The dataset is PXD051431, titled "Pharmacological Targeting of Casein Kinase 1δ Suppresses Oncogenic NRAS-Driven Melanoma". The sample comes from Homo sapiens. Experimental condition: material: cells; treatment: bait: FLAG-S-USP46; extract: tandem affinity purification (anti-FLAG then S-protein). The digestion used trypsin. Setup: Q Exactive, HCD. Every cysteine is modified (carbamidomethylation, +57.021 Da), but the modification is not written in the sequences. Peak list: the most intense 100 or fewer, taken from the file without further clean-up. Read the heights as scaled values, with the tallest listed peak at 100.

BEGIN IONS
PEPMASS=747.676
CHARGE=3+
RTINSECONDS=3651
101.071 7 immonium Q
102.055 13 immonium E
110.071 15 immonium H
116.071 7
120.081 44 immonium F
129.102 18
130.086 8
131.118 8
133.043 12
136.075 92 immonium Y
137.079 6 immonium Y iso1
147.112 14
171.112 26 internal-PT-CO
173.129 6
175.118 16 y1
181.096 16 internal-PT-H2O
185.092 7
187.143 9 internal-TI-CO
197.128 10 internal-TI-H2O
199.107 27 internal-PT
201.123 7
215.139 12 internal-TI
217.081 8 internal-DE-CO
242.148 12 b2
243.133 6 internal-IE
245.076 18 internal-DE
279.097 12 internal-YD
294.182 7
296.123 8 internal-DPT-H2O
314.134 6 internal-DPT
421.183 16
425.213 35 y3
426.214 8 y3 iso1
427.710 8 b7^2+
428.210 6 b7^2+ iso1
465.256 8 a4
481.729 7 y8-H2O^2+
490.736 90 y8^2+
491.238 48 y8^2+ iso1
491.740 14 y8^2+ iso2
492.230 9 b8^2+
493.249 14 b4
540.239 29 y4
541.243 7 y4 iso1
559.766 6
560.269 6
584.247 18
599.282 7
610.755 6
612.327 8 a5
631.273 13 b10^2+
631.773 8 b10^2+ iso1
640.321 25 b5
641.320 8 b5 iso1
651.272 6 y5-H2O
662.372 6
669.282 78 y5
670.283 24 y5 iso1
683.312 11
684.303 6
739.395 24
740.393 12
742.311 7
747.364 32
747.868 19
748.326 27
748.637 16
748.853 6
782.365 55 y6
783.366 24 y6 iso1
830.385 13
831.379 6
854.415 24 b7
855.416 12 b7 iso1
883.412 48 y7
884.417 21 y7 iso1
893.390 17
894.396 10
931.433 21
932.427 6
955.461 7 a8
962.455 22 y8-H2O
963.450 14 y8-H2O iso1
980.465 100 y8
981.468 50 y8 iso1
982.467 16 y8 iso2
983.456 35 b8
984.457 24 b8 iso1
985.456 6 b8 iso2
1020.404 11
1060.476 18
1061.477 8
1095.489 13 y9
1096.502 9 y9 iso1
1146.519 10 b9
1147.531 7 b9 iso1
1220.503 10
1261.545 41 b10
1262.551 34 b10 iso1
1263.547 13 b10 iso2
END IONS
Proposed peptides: {"IQNHFVDEYDPTIEDSYR": "very high, 99%"}
Formula: C99H141N25O35
Calculated monoisotopic mass: 2240.0022 Da
Cleavages seen: 13 of 17
Measured neutral mass: 2240.006 Da
Cleavage: one end was not made by the enzyme
Order not fixed by the main ion series: I1-Q2, N3-H4, V6-D7, S16-Y17